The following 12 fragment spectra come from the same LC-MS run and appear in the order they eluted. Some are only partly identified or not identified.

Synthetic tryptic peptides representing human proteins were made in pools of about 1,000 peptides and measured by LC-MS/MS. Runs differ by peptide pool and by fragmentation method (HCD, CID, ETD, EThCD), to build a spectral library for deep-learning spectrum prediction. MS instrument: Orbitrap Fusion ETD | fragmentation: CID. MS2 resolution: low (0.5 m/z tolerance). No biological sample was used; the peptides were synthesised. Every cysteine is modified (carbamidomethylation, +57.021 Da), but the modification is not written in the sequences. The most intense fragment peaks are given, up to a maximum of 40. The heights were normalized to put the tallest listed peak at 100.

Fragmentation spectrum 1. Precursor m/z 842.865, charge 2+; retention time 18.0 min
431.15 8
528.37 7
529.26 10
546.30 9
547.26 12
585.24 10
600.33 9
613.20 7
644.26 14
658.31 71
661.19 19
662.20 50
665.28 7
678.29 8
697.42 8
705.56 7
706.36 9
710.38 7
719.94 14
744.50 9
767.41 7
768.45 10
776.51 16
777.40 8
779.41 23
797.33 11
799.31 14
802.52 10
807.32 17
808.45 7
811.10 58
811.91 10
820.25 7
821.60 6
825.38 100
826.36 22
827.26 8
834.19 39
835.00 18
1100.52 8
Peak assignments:
y5: 585.24
y12(2+): 705.56
b9: 1100.52
b12(2+) +SNH: 719.94
b13(2+) +L: 776.51
p-18(2+): 834.19
Best hit: M[Oxidation]QESQETHISNHLD
Conf.: likely
Next best: none close

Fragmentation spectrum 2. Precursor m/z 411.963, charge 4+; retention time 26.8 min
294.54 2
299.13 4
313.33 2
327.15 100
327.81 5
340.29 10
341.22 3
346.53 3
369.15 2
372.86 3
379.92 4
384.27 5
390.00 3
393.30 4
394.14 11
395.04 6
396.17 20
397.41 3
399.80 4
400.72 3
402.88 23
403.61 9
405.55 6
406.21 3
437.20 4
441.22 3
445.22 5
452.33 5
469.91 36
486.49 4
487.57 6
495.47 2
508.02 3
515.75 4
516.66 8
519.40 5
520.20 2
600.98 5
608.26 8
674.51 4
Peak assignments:
y3 +YVR: 437.20
y8(2+): 469.91
y13(3+): 516.66
b4: 445.22
b5 +Y: 608.26
b11(3+): 403.61
Best hit: PSLM[Oxidation]YVGHAVHYVR
Conf.: confident
Next best: none close
Monoisotopic mass: 1643.8242 Da | Specificity: one end was not made by the enzyme

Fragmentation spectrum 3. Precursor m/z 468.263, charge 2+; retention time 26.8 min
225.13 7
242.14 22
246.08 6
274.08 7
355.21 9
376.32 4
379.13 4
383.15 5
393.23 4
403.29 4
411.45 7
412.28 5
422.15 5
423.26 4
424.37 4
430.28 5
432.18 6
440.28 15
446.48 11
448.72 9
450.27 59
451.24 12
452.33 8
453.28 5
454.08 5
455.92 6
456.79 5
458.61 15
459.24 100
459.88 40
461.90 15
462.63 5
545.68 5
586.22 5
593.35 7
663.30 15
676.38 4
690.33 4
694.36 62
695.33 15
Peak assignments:
y2 +VK: 246.08
y5 +FAE: 593.35
y6 +T: 694.36
b2 +LQ: 242.14
b6: 690.33
y6-18: 676.38
b2-17: 225.13
p-18(2+): 459.24
y6 M+1: 695.33
Best hit: LQTFAEVK
Conf.: confident
Next best: none close
Monoisotopic mass: 934.5124 Da | Specificity: one end was not made by the enzyme

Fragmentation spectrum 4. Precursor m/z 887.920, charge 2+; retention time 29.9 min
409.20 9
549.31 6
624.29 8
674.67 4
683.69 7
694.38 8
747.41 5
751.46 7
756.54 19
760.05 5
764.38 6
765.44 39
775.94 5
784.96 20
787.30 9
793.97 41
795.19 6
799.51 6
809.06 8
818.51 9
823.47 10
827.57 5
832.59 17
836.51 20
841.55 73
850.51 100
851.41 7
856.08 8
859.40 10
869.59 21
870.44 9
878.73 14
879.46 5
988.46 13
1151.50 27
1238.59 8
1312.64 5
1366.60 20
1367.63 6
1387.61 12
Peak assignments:
y4: 409.20
y6 +SQ: 624.29
y7 +Y: 787.30
y12: 1387.61
y12(2+): 694.38
y15(2+) +TGA: 809.06
b9: 859.40
b10 +E: 988.46
b11 +Y: 1151.50
b12 +S: 1238.59
b13 +Q: 1366.60
b14(2+) +Y: 765.44
b15(2+) +G: 793.97
b15-18(2+): 784.96
b16-18(2+) or b9-18: 841.55
b16(2+) or y16-18(2+): 850.51
p-18(2+): 878.73
b13 M+1: 1367.63
Best hit: GTTGAPKM[Oxidation]VEYSQYGLG
Conf.: confident
Next best: none close
Monoisotopic mass: 1773.8244 Da | Specificity: one end was not made by the enzyme

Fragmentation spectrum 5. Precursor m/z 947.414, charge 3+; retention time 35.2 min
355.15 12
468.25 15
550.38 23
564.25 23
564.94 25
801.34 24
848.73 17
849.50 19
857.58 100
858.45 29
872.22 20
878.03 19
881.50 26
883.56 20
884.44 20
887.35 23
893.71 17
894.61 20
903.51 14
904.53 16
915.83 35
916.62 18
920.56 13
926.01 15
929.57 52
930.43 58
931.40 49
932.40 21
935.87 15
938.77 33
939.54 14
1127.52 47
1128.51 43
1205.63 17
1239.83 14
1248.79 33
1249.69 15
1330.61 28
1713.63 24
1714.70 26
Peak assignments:
y14: 1713.63
y14(2+): 857.58
b5: 564.25
b10: 1127.52
b16(2+): 893.71
b22(2+): 1248.79
b23(3+) +Y: 887.35
b16-18(2+): 884.44
b22-18(2+): 1239.83
y14 M+1: 1714.70
Best hit: LPHSEGYM[Oxidation]PVPNFNSVDQHENSYY
Conf.: possible
Next best: none close

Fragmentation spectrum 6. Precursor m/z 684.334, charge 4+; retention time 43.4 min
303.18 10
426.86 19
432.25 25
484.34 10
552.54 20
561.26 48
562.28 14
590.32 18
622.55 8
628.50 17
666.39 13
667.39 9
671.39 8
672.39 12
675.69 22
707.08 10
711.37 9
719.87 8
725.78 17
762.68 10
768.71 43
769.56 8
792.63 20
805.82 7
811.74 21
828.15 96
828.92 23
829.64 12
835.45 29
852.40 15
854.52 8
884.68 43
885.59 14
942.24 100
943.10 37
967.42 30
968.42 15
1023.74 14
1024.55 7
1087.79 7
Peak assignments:
y3 +AGR: 303.18
y4 +E: 432.25
y5 +E: 561.26
y7 +YQ: 852.40
y7(2+): 426.86
y8 +D: 967.42
y8(2+): 484.34
y18(3+): 675.69
b6: 711.37
b12(2+): 707.08
b14(2+) +GN: 792.63
b15(2+) +A: 828.15
b15(3+): 552.54
b16(2+) +L: 884.68
b17(2+) +D: 942.24
b17(3+): 628.50
b18(2+) +Y: 1023.74
b19(2+) +Q: 1087.79
b20(3+) +E: 768.71
b21(3+) +E: 811.74
y6-18: 671.39
y6-17: 672.39
y7-17 or b22(3+): 835.45
y5 M+1: 562.28
y8 M+1: 968.42
Best hit: LHIDMTPFLKESGNALDYQEEAGR
Conf.: confident
Next best: none close
Monoisotopic mass: 2733.3068 Da

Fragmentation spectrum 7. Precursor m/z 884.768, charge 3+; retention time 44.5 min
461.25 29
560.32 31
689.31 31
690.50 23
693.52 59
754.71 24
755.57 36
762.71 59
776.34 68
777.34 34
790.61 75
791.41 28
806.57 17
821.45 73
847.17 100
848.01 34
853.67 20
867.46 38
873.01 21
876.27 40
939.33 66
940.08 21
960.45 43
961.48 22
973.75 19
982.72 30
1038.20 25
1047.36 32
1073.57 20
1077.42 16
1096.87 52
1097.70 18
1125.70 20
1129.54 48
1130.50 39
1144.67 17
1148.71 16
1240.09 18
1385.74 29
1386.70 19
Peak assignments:
y4: 461.25
y5 +V: 560.32
y6 +E: 689.31
y7 +S: 776.34
y9 +AL: 960.45
y10 +L: 1073.57
y11 +A: 1144.67
y14(2+) +IHE: 762.71
y19(2+): 1077.42
b10: 1129.54
b13(2+) +IHE: 754.71
b14(2+) +A: 790.61
b15(2+) +L: 847.17
b17(2+) +AL: 939.33
b18(2+) +S: 982.72
b19(2+) +E: 1047.36
b20(2+) +V: 1096.87
b18-18(2+): 973.75
b19-18(2+): 1038.20
y7 M+1: 777.34
y9 M+1: 961.48
b10 M+1: 1130.50
Best hit: DLEAAYHITDIHEALALSEVGNDR
Conf.: probable
Next best: none close
Monoisotopic mass: 2651.2827 Da | Specificity: one end was not made by the enzyme

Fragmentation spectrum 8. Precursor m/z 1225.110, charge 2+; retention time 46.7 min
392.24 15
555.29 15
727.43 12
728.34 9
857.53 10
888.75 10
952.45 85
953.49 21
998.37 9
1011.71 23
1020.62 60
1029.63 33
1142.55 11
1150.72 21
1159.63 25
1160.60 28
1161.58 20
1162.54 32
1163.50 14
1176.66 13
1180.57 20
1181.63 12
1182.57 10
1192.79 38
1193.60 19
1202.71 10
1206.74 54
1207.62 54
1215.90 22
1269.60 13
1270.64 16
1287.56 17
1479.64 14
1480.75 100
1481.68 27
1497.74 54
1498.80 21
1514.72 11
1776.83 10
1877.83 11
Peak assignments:
y3 +PYL: 392.24
y6 +ATY: 727.43
y8 +PQ: 952.45
y10 +PL: 1162.54
y13 +SHQ: 1514.72
b10: 1159.63
b11 +Q: 1287.56
b13 +PL: 1497.74
b18(2+): 1029.63
b10-17: 1142.55
b11-18: 1269.60
b11-17: 1270.64
b13-18: 1479.64
b13-17: 1480.75
b16-17: 1776.83
b17-17: 1877.83
b18-18(2+): 1020.62
y4 or b5-18: 555.29
p-18(2+): 1215.90
y8 M+1: 953.49
y10 M+1: 1163.50
b13-17 M+1: 1481.68
b13 M+1: 1498.80
Best hit: QPIFSQYASHQPLPQATYPYL
Conf.: probable
Next best: none close
Monoisotopic mass: 2448.2114 Da | Specificity: one end was not made by the enzyme

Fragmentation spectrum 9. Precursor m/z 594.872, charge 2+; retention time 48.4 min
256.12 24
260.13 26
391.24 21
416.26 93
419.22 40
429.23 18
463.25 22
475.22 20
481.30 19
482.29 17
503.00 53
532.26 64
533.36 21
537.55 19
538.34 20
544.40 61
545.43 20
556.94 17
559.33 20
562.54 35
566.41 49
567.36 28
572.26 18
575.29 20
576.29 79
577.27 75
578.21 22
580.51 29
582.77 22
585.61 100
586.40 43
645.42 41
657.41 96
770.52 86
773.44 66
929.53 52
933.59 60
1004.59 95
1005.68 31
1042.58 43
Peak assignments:
y2 +LK: 260.13
y4 +GV: 416.26
y5 +Q: 544.40
y6 +L: 657.41
y7 +I: 770.52
y8 +Y: 933.59
y9 +A: 1004.59
y9(2+): 503.00
y10(2+) +I: 559.33
b3 +AIA: 256.12
b4 +Y: 419.22
b5 +I: 532.26
b6 +L: 645.42
b7 +Q: 773.44
b9 +GV: 929.53
b10 +L: 1042.58
a4: 391.24
p-18(2+): 585.61
b5 M+1: 533.36
y5 M+1: 545.43
y9 M+1: 1005.68
Best hit: AIAYILQGVLK
Conf.: confident
Next best: none close
Monoisotopic mass: 1187.7278 Da | Specificity: one end was not made by the enzyme

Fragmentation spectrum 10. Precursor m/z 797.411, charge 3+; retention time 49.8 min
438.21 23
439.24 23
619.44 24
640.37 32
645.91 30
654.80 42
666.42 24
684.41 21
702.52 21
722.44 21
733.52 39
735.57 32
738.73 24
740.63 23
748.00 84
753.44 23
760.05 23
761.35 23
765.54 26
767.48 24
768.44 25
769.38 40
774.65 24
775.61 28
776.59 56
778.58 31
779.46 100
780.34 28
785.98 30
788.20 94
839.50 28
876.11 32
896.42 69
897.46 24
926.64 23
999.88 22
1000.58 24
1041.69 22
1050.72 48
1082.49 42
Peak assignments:
y6: 640.37
y7 +Q: 768.44
y8 +A: 839.50
y9 +G: 896.42
y10 +W: 1082.49
b12(2+): 619.44
b13(2+) +A: 654.80
b14(2+) +W: 748.00
b15(2+) +G: 776.59
b17(2+) +AQ: 876.11
b18(2+) +T: 926.64
b20(2+) +FT: 1050.72
b13-18(2+): 645.91
b15-18(2+): 767.48
b20-18(2+): 1041.69
y9 M+1: 897.46
Best hit: APHITATPTSFLAWGAQTFTSGK
Conf.: probable
Next best: none close
Monoisotopic mass: 2389.2066 Da | Specificity: one end was not made by the enzyme

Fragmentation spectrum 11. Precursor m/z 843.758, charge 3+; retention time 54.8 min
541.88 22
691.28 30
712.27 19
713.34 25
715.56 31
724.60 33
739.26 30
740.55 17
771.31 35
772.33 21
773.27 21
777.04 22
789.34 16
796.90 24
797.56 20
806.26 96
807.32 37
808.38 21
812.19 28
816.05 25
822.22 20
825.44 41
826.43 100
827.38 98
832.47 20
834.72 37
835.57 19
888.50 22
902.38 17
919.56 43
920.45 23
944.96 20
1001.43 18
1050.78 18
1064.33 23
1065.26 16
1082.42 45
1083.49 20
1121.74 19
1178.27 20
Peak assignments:
y5: 691.28
y6 +D: 806.26
y8 +YL: 1082.42
y8(2+): 541.88
y20(3+): 777.04
b14(2+): 724.60
b21(2+): 1178.27
b8-18 or y6-17: 789.34
y7-17 or b9-18: 902.38
b19(2+) or y8-18: 1064.33
y8 M+1: 1083.49
Best hit: SLPAMHLGLLSDLVYLDCQNNR
Conf.: probable
Next best: none close
Monoisotopic mass: 2528.2516 Da | Specificity: one end was not made by the enzyme

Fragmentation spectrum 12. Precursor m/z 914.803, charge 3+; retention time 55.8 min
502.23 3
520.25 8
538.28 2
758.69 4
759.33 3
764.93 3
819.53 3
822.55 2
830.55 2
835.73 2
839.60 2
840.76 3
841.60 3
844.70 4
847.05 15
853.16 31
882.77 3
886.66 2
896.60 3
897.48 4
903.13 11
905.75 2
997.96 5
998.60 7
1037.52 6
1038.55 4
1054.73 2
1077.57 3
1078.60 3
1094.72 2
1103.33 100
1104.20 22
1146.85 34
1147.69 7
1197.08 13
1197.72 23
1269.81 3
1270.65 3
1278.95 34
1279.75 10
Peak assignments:
y9: 1037.52
y14(2+): 819.53
y17(2+) +PFI: 997.96
y18(2+) +L: 1054.73
y19(2+) +P: 1103.33
y20(2+) +S: 1146.85
y22(2+) +YT: 1278.95
b5: 538.28
b5-18: 520.25
y21(2+) or b21(2+): 1197.08
y9 M+1: 1038.55
Best hit: SVYTSPLPFIFHNTTPSFNQLFGK
Conf.: probable
Next best: none close
Monoisotopic mass: 2741.3853 Da | Specificity: one end was not made by the enzyme